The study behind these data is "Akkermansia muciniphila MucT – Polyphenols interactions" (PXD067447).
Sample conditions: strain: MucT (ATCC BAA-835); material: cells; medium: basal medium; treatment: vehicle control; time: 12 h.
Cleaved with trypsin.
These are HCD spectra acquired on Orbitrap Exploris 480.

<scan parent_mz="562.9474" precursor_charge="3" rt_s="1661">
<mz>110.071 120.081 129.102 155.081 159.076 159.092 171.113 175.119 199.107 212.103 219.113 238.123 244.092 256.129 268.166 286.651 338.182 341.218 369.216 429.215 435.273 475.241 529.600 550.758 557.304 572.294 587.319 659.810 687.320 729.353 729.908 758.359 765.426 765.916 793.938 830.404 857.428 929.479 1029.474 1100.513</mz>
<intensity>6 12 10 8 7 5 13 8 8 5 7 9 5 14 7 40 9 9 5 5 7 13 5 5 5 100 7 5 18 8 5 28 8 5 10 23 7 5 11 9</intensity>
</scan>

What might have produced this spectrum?
TPGLFAAGDVADPHYR (confidence 0.99)

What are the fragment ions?
Imm-H 110.071
Imm-F 120.081
int. PG 155.081
a2 171.113
y1 175.119
b2 199.107
int. FA 219.113
y3++ 238.123
int. AGD 244.092
b3 256.129
int. PGL 268.166
y4++ 286.651
y2 338.182
a4 341.218
b4 369.216
y7++ 429.215
y3 475.241
y10++ 550.758
int. PGLFAA 557.304
y4 572.294
b6 587.319
y12++ 659.810
y5 687.320
y6 758.359
b9 830.404
y7 857.428
b10 929.479
y9 1029.474
y10 1100.513

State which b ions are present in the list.
b2, b3, b4, b6, b9 and b10.